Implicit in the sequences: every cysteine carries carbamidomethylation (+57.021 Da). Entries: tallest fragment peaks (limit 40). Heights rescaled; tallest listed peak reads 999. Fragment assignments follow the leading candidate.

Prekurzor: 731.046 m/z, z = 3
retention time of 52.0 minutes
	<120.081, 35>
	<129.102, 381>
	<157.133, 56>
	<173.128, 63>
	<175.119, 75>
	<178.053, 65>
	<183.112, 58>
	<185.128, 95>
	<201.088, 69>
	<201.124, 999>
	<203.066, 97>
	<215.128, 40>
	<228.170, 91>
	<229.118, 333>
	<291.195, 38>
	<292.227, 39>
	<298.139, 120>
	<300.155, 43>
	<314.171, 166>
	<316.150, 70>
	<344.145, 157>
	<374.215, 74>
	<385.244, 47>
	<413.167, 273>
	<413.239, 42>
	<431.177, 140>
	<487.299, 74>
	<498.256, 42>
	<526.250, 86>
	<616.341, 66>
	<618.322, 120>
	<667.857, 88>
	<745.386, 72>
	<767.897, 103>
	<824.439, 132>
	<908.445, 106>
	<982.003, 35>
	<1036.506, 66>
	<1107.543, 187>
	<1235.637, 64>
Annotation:
m/z 175.119: y1 +R
m/z 374.215: y3 +AQ
m/z 487.299: y4 +I
m/z 616.341: y5 +E
m/z 745.386: y6 +E
m/z 908.445: y7 +Y
m/z 1036.506: y8 +Q
m/z 1107.543: y9 +A
m/z 1235.637: y10 +K
m/z 618.322: y10^2+
m/z 667.857: y11^2+ +V
m/z 767.897: y13^2+ +AE
m/z 824.439: y14^2+ +I
m/z 982.003: y17^2+ +DSI
m/z 229.118: b2 +DL
m/z 344.145: b3 +D
m/z 431.177: b4 +S
m/z 413.167: b4-18
m/z 526.250: b5-18
m/z 201.124: a2
m/z 316.150: a3
m/z 157.133: int(IA-28)
m/z 185.128: int(IA)
m/z 201.088: int(AE)
m/z 203.066: int(DS)
m/z 228.170: int(VK)
m/z 300.155: int(AEV)
m/z 314.171: int(IAE)
m/z 385.244: int(SIIA)
m/z 413.239: int(IAEV)
Peptide call: DLDSIIAEVKAQYEEIAQR - 0.99
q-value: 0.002
Residues the ladder does not order: D1-L2, A7-E8, A17-Q18

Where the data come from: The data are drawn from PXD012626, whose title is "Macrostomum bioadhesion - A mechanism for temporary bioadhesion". The sample analysed here came from Macrostomum lignano. Experimental condition: strain: DV1; material: adhesive footprints. The proteins underwent chymotrypsin digestion. Measured on Q Exactive (HCD).